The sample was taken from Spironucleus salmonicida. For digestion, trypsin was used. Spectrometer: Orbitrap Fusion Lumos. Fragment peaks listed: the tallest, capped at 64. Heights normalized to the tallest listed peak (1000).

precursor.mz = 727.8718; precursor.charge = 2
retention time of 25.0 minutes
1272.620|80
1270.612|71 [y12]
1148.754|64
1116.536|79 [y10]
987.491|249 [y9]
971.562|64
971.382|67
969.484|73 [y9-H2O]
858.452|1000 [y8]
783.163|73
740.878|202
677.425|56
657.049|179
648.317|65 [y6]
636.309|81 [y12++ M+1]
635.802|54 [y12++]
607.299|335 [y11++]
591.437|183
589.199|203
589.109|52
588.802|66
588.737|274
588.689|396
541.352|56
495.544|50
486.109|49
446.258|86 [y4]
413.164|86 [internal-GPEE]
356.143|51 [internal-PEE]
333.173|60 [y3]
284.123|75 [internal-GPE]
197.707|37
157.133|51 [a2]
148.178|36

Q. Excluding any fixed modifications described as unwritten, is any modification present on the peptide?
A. No.

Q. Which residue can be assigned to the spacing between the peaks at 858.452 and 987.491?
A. Difference 129.039, in line with glutamate (E) (residue mass 129.043).

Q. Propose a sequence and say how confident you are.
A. IAGPEEPLSDLGEK
Match probability: 0.99

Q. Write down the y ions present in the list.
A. y3, y4, y6, y8, y9, y10, y11 and y12.

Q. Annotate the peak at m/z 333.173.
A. mz=333.173; ion=y3; description=the last 3 residues (GEK), charge 1+